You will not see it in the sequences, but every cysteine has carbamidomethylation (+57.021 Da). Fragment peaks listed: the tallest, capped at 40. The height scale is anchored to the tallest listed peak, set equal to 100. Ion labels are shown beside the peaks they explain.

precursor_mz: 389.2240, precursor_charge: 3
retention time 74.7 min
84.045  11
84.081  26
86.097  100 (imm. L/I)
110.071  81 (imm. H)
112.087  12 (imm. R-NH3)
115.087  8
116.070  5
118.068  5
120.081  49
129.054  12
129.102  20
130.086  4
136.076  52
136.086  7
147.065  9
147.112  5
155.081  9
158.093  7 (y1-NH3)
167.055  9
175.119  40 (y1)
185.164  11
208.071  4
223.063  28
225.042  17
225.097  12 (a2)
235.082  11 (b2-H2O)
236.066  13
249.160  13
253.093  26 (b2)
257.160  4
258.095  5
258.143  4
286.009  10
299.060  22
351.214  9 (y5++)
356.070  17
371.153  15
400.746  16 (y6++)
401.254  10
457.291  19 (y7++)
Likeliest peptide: DHLVGR[Methyl]WIR
Confidence: good, 85%
Modified residues: methylation on R6; Intensity explained: 45%; Measured neutral mass: 1164.650 Da; Order not fixed by the main ion series: D1-H2, G5-I8

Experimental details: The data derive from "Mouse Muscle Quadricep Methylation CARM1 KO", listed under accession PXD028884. The sample material stems from Mus musculus. Sample details: material: quadriceps muscle; genotype: CARM1 muscle knockout; extract: monomethyl arginine immunoaffinity enrichment. The protease used was trypsin. Acquisition details: instrument Q Exactive HF, fragmentation HCD.